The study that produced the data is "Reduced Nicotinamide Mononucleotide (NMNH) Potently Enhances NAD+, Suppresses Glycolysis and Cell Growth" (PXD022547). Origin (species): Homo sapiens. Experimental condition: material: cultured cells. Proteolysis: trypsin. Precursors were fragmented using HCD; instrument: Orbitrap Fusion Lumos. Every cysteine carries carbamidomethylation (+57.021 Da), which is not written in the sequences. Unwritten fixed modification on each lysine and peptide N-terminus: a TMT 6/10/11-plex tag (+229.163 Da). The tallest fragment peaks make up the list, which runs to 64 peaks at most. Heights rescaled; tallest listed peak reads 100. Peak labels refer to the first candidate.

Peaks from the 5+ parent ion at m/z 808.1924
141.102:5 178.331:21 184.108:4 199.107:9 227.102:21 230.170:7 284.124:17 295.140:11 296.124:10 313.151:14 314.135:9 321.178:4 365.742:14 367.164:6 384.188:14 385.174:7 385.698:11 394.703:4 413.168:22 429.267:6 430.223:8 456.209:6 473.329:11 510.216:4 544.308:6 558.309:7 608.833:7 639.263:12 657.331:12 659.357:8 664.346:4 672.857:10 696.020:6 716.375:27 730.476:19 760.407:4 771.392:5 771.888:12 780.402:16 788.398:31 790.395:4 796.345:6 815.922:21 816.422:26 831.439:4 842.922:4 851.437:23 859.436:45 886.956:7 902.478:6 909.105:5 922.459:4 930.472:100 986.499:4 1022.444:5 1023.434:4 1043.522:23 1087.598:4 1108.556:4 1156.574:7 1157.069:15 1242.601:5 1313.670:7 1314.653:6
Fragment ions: 199.107: internal EP-CO, 227.102: internal EP, 230.170: cleaved tag, 284.124: internal PAD, 295.140: internal PSQ-H2O, 296.124: internal PES-H2O, 313.151: internal PSQ, 314.135: internal PES, 365.742: y4++, 384.188: internal APSQ, 385.174: internal PESA, 413.168: internal PADE, 429.267: b2, 456.209: internal PESAA, 473.329: y2, 510.216: internal PADEP, 544.308: y7++, 558.309: b3, 608.833: y8++, 639.263: internal PADEPE, 659.357: b4, 664.346: y9-NH3++, 672.857: y9++, 696.020: y17+++, 716.375: y10++, 730.476: y4, 760.407: a5, 771.888: y11-NH3++, 780.402: y11++, 788.398: b5, 815.922: y12++, 816.422: y12++ M+1, 831.439: a6, 842.922: y13-NH3++, 851.437: y13++, 859.436: b6, 886.956: y14++, 902.478: a7, 930.472: b7, 1043.522: y17++, 1087.598: y7, 1156.574: y19++, 1157.069: y19++ M+1
Putative peptide: AQETEAAPSQAPADEPEPESAAAQSQENQDTRPK 0.99
Modifications: only the fixed ones; Calculated monoisotopic mass: 4035.9299 Da; Error: -1.1 ppm; Matched intensity: 83%; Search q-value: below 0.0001; From protein: Melanoma-associated antigen D2 (MAGED2, Q9UNF1); Organism: Homo sapiens; Measured neutral mass: 4035.926 Da; Residues whose order the peaks leave open: A1-Q2, P8-E15, P16-E17, P18-S20, N28-D30, T31-R32, P33-K34